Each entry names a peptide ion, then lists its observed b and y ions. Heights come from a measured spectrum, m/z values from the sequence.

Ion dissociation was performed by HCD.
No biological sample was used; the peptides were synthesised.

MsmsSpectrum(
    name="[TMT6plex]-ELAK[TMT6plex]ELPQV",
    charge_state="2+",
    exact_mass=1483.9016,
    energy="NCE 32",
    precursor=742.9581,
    peak_list={571.863: (999, "b6^2"), 515.321: (519, "b5^2"), 343.198: (460, "y3"), 684.419: (360, "b8^2"), 1142.719: (140, "b6"), 359.213: (120, "b1"), 620.389: (110, "b7^2"), 1029.635: (90, "b5"), 450.800: (70, "b4^2"), 472.297: (60, "b2"), 543.334: (50, "b3"), 246.145: (30, "y2"), 456.282: (30, "y4"), 900.592: (20, "b4"), 942.582: (20, "y6"), 1013.619: (20, "y7"), 1126.703: (20, "y8")}
)

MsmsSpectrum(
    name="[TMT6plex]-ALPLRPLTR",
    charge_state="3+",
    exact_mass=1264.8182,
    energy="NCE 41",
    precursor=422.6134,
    peak_list={414.291: (999, "b2"), 301.207: (549, "b1"), 486.303: (529, "y4"), 175.119: (410, "y1"), 624.428: (100, "b4"), 389.251: (90, "y3"), 426.774: (80, "y7^2"), 390.768: (70, "b5^2"), 276.167: (50, "y2"), 243.655: (30, "y4^2"), 483.316: (30, "y8^2"), 511.344: (30, "b3")}
)

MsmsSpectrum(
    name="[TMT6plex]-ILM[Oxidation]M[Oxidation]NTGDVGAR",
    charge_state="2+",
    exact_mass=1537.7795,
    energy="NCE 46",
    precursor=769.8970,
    peak_list={402.246: (999, "y4"), 343.254: (549, "b1"), 175.119: (400, "y1"), 456.338: (270, "b2"), 574.294: (170, "y6"), 303.178: (90, "y3"), 789.385: (60, "y8"), 246.156: (40, "y2"), 675.342: (40, "y7"), 517.273: (30, "y5"), 603.374: (30, "b3")}
)

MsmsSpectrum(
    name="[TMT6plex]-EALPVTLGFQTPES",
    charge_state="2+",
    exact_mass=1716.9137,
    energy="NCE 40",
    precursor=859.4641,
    peak_list={543.334: (999, "b3"), 430.250: (609, "b2"), 332.145: (370, "y3"), 739.455: (270, "b5"), 840.503: (240, "b6"), 359.213: (230, "b1"), 640.387: (120, "b4"), 1010.608: (120, "b8"), 235.092: (50, "y2"), 433.193: (50, "y4"), 953.587: (50, "b7"), 1157.677: (20, "b9"), 106.050: (10, "y1"), 1285.735: (10, "b10")}
)

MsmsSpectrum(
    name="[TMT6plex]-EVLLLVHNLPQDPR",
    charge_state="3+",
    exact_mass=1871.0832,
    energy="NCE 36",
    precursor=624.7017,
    peak_list={272.172: (999, "y2"), 574.355: (340, "b8^2"), 797.533: (310, "b5"), 684.449: (260, "b4"), 896.602: (260, "b6"), 517.334: (170, "b7^2"), 571.365: (120, "b3"), 175.119: (110, "y1"), 630.898: (110, "b9^2"), 612.310: (80, "y5"), 800.967: (70, "b12^2"), 839.437: (60, "y7"), 458.281: (40, "b2"), 359.213: (30, "b1"), 725.394: (30, "y6"), 976.496: (20, "y8"), 1033.661: (20, "b7"), 488.752: (10, "y8^2"), 1147.704: (10, "b8")}
)

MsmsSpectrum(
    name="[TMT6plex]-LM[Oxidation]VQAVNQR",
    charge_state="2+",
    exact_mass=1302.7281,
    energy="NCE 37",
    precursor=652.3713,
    peak_list={175.119: (999, "y1"), 343.254: (864, "b1"), 814.453: (486, "y7"), 715.385: (378, "y6"), 788.454: (378, "b5"), 587.326: (243, "y5"), 490.290: (230, "b2"), 717.417: (230, "b4"), 887.522: (175, "b6"), 417.220: (149, "y3"), 589.358: (149, "b3"), 303.178: (122, "y2"), 516.289: (122, "y4"), 961.488: (95, "y8"), 1001.565: (95, "b7"), 1129.624: (40, "b8")}
)

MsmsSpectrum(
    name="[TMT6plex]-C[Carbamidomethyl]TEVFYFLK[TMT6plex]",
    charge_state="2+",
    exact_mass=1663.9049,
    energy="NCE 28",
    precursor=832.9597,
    peak_list={376.276: (999, "y1"), 620.291: (669, "b3"), 946.560: (639, "y5"), 719.360: (609, "b4"), 799.492: (509, "y4"), 390.201: (490, "b1"), 866.428: (490, "b5"), 489.360: (400, "y2"), 636.428: (400, "y3"), 1045.628: (320, "y6"), 1029.491: (310, "b6"), 1289.644: (250, "b8"), 1176.560: (230, "b7"), 491.249: (200, "b2"), 1275.719: (180, "y8"), 1174.671: (120, "y7")}
)

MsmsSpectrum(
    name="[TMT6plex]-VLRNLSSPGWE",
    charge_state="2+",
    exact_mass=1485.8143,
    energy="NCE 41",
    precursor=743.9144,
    peak_list={329.239: (999, "b1"), 442.323: (623, "b2"), 488.214: (584, "y4"), 334.140: (428, "y2"), 577.348: (402, "b9^2"), 1153.689: (324, "b9"), 500.311: (285, "b7^2"), 456.795: (272, "b6^2"), 598.424: (234, "b3"), 999.615: (208, "b7"), 148.060: (195, "y1"), 712.467: (156, "b4"), 912.583: (156, "b6"), 548.837: (130, "b8^2"), 413.279: (117, "b5^2"), 1096.668: (104, "b8"), 1158.590: (104, "y10"), 391.161: (91, "y3"), 575.246: (65, "y5"), 825.551: (65, "b5"), 1045.506: (39, "y9")}
)

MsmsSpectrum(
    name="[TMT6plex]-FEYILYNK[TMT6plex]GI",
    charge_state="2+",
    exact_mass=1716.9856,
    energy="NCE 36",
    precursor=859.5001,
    peak_list={506.281: (999, "b2"), 669.345: (899, "b3"), 782.429: (889, "b4"), 823.488: (739, "y5"), 895.513: (679, "b5"), 936.572: (579, "y6"), 377.239: (549, "b1"), 660.424: (529, "y4"), 765.442: (370, "b8^2"), 793.953: (300, "b9^2"), 546.381: (280, "y3"), 1058.576: (270, "b6"), 1212.719: (210, "y8"), 1172.619: (200, "b7"), 1341.762: (180, "y9"), 1049.656: (170, "y7")}
)

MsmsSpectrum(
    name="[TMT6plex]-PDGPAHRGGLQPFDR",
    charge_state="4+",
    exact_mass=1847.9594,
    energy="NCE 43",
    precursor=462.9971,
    peak_list={442.250: (999, "b2"), 534.267: (919, "y4"), 175.119: (899, "y1"), 499.271: (829, "b3"), 537.786: (450, "b9^2"), 437.214: (440, "y3"), 290.146: (200, "y2"), 267.637: (140, "y4^2"), 594.328: (130, "b10^2"), 667.361: (130, "b5"), 480.764: (80, "b7^2"), 358.860: (50, "b9^3"), 509.275: (50, "b8^2"), 627.329: (50, "y11^2"), 320.845: (40, "b7^3"), 402.714: (40, "b6^2"), 591.810: (40, "y10^2"), 339.852: (30, "b8^3"), 523.281: (30, "y9^2"), 658.357: (30, "b11^2"), 804.420: (30, "b6"), 889.453: (30, "y8"), 596.324: (20, "b4"), 396.554: (10, "b10^3")}
)

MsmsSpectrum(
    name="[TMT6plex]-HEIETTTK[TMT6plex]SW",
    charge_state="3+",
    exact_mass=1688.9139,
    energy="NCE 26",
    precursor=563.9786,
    peak_list={699.903: (999, "b8^2"), 369.703: (958, "b4^2"), 750.435: (860, "y4"), 496.272: (791, "b2"), 649.387: (763, "y3"), 292.129: (652, "y2"), 738.398: (638, "b4"), 609.356: (513, "b3"), 420.227: (444, "b5^2"), 851.482: (430, "y5"), 205.097: (319, "y1"), 952.530: (319, "y6"), 305.182: (291, "b3^2"), 839.446: (236, "b5"), 248.639: (139, "b2^2"), 743.419: (139, "b9^2"), 367.229: (125, "b1"), 1081.573: (125, "y7"), 940.494: (83, "b6"), 470.750: (69, "b6^2"), 476.769: (69, "y6^2")}
)

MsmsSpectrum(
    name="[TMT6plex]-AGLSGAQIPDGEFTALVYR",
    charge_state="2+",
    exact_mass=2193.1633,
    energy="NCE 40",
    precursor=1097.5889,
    peak_list={1055.552: (999, "y9"), 814.462: (869, "b7"), 927.546: (450, "b8"), 1267.632: (450, "y11"), 358.229: (380, "b2"), 686.403: (340, "b6"), 471.313: (280, "b3"), 615.366: (280, "b5"), 175.119: (260, "y1"), 301.207: (230, "b1"), 558.345: (210, "b4"), 869.488: (180, "y7"), 338.182: (90, "y2"), 621.372: (80, "y5"), 1380.716: (80, "y12"), 437.251: (70, "y3"), 550.335: (70, "y4"), 1139.626: (70, "b10"), 1723.865: (70, "y16"), 1636.833: (60, "y15"), 1170.579: (50, "y10"), 1508.774: (50, "y13"), 722.420: (40, "y6"), 1325.690: (40, "b12"), 1579.812: (30, "y14"), 1893.970: (30, "y18"), 998.531: (20, "y8"), 1196.647: (20, "b11"), 1472.758: (10, "b13")}
)